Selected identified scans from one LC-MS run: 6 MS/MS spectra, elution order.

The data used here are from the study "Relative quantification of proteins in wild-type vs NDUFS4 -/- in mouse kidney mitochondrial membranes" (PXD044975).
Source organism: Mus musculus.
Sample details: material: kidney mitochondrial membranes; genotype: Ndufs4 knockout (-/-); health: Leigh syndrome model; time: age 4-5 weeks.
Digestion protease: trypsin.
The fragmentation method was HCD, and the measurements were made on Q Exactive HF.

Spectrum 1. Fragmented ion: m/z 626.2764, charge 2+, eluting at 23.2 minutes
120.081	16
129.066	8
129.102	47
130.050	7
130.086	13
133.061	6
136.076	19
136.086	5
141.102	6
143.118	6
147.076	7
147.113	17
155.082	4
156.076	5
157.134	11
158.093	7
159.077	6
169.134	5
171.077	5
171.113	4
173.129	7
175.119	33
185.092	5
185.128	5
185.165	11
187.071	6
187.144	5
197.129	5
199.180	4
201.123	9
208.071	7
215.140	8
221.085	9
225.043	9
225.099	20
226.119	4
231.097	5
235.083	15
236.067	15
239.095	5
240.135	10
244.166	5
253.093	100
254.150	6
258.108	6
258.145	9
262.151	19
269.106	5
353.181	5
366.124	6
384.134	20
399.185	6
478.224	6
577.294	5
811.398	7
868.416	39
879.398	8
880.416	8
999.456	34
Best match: DHMGSFVSESR, 99%
Annotated peaks: imm(F) 120.081; y1-17 158.093; y1 175.119; a2 225.099; b2-18 235.083; b2 253.093; y2 262.151; int HM 269.106; b3-18 366.124; b3 384.134; y4 478.224; y5 577.294; y7 811.398; y8 868.416; y9 999.456

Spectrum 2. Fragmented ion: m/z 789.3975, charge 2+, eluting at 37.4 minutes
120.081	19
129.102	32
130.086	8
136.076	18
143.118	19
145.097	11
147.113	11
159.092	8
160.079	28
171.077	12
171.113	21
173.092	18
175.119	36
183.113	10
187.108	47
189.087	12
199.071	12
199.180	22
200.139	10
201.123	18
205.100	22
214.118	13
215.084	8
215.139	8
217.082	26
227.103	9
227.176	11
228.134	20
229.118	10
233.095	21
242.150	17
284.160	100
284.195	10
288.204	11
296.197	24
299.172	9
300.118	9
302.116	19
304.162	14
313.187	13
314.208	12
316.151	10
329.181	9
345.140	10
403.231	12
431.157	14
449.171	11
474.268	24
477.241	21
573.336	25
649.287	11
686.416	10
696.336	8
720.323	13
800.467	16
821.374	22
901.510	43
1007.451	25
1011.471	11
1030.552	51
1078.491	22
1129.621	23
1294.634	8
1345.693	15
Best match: MTSEVETNIVAVER, 99%
Annotated peaks: y1 175.119; a2 205.100; b2-18 215.084; b2 233.095; int IVA 284.195; b3-18 302.116; y2 304.162; int SEV 316.151; int TNI 329.181; int ETN 345.140; y3 403.231; b4-18 431.157; b4 449.171; y4 474.268; y5 573.336; y6 686.416; y7 800.467; y8 901.510; y9 1030.552; y10 1129.621; y12 1345.693

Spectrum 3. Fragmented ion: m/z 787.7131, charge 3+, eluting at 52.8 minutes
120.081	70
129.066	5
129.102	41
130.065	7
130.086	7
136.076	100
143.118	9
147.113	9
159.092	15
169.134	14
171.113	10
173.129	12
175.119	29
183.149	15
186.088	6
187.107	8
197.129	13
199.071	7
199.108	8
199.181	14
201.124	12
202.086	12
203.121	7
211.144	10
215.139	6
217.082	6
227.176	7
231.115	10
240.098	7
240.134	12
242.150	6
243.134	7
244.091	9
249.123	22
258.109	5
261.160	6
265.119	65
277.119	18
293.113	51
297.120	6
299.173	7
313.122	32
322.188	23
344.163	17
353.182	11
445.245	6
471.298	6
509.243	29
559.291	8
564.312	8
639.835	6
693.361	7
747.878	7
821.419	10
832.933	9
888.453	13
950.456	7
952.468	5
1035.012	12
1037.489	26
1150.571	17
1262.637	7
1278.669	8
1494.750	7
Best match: YEFEQGLSEKLSEQELEFR, 99%
Annotated peaks: imm(F) 120.081; imm(Y) 136.076; int GL-28 143.118; int GL 171.113; int LS-28 173.129; y1 175.119; int QG 186.088; int SE-18 199.071; int LS 201.124; int EL-28 215.139; int SE 217.082; int EQ-18 240.098; int EL 243.134; int EF-28 249.123; int EQ 258.109; a2 265.119; int EF 277.119; b2 293.113; int QGL 299.173; y2 322.188; y4 564.312; y10(2+) 639.835; y5 693.361; y12(2+) 747.878; y6 821.419; y14(2+) 832.933; y15-17(2+) 888.453; y7 950.456; y16-18(2+) 952.468; y17(2+) 1035.012; y8 1037.489; y9 1150.571; y10 1278.669; y12 1494.750

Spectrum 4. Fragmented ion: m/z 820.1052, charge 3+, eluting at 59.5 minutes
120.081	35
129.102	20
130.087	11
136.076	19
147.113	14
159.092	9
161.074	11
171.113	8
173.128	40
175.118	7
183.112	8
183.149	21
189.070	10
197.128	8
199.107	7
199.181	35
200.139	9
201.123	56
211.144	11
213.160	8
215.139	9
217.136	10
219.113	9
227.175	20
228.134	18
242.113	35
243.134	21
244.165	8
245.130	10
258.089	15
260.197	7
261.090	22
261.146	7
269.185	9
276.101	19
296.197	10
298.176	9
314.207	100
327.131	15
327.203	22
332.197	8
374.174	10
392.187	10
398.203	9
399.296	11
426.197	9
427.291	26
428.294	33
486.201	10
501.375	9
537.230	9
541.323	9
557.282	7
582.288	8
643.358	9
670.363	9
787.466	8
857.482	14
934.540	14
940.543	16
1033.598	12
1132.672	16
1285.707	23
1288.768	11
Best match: GMSLNLEPDNVGVVVFGNDKLIK, 99%
Annotated peaks: imm(F) 120.081; y1-18 129.102; y1-17 130.087; y1 147.113; a2 161.074; b2 189.070; b3-18 258.089; y2 260.197; b3 276.101; int PDN 327.131; int PDNV 426.197; b5-17 486.201; y4 501.375; int PDNVGV 582.288; y7 787.466; y16(2+) 857.482; y8 934.540; y9 1033.598; y10 1132.672; y12 1288.768

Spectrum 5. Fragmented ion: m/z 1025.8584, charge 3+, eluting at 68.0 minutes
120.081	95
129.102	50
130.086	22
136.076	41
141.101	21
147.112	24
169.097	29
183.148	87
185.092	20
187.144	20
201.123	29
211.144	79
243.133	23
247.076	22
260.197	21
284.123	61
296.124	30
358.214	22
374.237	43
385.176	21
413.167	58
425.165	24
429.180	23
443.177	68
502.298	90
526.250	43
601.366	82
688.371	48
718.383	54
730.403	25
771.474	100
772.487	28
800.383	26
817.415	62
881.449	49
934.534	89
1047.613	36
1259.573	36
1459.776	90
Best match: KMDVTIEPSEEPLFPADELYGIVGANLK, 90%
Annotated peaks: imm(F) 120.081; y1-18 129.102; y1-17 130.086; imm(Y) 136.076; int PA-28 141.101; y1 147.112; int PA 169.097; int PL-28 183.148; int PS 185.092; int VT 201.123; int PL 211.144; int IE 243.133; int MD 247.076; y2 260.197; int PAD 284.123; int PLF 358.214; y3 374.237; int PADE 413.167; int EPSE 443.177; y5 502.298; int PADEL 526.250; y6 601.366; b6 688.371; y14(2+) 730.403; y8 771.474; b7-17 800.383; b7 817.415; y9 934.534; y10 1047.613; b11 1259.573; y14 1459.776

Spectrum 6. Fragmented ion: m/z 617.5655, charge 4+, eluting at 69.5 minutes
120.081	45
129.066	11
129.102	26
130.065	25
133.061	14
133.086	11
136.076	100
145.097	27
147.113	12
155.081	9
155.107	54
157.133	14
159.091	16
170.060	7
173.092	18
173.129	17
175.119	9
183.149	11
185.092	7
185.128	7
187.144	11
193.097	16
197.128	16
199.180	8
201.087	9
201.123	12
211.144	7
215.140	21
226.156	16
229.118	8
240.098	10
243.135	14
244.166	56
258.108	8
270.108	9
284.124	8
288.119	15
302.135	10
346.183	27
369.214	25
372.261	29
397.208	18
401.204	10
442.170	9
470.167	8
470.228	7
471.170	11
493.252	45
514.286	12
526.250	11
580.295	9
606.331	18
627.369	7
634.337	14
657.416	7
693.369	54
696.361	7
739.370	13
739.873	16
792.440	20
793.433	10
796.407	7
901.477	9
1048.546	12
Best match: ETAIELGYLTAEQFDEWVKPK, 90%
Annotated peaks: imm(F) 120.081; y1-18 129.102; imm(Y) 136.076; y1 147.113; imm(W) 159.091; y2-18 226.156; y2 244.166; b3-18 284.124; b3 302.135; y3 372.261; b4-18 397.208; y12(3+) 493.252; b5-18 526.250; y9-17(2+) 580.295; b7-18 696.361; y12(2+) 739.370; y12(2+) iso1 739.873; y7 901.477; y8 1048.546